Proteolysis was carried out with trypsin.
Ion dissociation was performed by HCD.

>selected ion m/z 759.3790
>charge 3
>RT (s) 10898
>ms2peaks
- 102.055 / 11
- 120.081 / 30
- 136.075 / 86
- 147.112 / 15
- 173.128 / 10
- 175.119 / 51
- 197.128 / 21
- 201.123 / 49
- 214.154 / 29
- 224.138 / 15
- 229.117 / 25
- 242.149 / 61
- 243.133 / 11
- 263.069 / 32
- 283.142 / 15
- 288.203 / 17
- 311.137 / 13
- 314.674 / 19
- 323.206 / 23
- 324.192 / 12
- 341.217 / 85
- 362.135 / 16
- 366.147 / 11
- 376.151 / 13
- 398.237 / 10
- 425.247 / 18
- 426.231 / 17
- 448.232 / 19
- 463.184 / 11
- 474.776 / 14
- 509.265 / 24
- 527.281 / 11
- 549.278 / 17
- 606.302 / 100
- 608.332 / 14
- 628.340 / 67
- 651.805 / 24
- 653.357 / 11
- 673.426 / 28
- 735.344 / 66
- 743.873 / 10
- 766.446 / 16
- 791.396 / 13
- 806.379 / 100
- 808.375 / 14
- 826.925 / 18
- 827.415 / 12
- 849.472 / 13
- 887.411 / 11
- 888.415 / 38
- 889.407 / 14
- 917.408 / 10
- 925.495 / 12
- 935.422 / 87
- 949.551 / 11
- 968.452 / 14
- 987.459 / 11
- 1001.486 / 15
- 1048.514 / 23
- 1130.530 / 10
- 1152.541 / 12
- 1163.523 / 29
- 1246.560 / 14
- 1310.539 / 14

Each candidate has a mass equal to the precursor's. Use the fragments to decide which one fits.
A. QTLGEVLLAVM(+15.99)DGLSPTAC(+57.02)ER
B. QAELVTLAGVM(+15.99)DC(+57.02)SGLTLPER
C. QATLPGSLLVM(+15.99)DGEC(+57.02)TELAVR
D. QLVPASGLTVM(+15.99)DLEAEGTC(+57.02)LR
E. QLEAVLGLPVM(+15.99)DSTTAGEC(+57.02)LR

D.

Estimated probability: 99%
Fragment assignments:
102.06 → immonium E
173.13 → internal TV-CO
175.12 → y1
197.13 → internal VP
201.12 → internal TV
214.15 → a2
224.14 → b2-H2O
229.12 → internal DL
242.15 → b2
243.13 → internal LE
263.07 → internal M(+15.99)D
288.20 → y2
323.21 → b3-H2O
324.19 → b3-NH3
341.22 → b3
362.14 → internal VM(+15.99)D
376.15 → internal M(+15.99)DL
426.23 → internal PASGL
448.23 → y3
463.18 → internal TVM(+15.99)D
527.28 → internal PASGLT
549.28 → y4
606.30 → y5
653.36 → b7
735.34 → y6
766.45 → b8
806.38 → y7
849.47 → b9-H2O
917.41 → y8-H2O
935.42 → y8
968.45 → y18++
1048.51 → y9
1163.52 → y10